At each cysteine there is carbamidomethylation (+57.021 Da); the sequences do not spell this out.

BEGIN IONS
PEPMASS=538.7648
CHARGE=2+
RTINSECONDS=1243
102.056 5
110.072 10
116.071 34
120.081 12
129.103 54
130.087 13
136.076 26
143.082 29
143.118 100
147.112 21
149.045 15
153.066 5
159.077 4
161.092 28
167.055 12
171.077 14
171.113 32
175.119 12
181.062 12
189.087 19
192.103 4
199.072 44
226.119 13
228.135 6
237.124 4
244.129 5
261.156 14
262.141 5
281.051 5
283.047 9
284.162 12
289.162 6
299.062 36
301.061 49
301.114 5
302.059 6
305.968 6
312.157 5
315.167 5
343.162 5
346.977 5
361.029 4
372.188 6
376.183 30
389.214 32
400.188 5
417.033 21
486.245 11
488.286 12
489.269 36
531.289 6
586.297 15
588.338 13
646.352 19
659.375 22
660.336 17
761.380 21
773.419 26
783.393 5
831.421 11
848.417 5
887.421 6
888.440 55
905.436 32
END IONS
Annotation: y1-H2O at 129.10, y1-NH3 at 130.09, y1 at 147.11, a2 at 161.09, b2-H2O at 171.08, b2 at 189.09, y2-H2O at 244.13, y2 at 262.14, int GGDA at 301.11, int IND at 343.16, y3 at 376.18, y10-H2O++ at 486.25, y4 at 489.27, y5 at 588.34, y6 at 659.38, y8 at 831.42, y9 at 888.44
Assignment: STGGDAVINDK, probability 99%
Elemental formula: C43H73N13O19
Calculated monoisotopic mass: 1075.5146 Da
Organism: Clostridioides difficile
Measured neutral mass: 1075.515 Da

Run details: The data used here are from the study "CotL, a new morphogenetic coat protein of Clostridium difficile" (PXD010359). The sample was taken from Clostridioides difficile 630. Sample details: strain: 630; material: spores; extract: total spore proteins, urea 8 M. The protein sample was treated with trypsin for digestion. For these measurements the instrument was Q Exactive HF and fragmentation was done by HCD.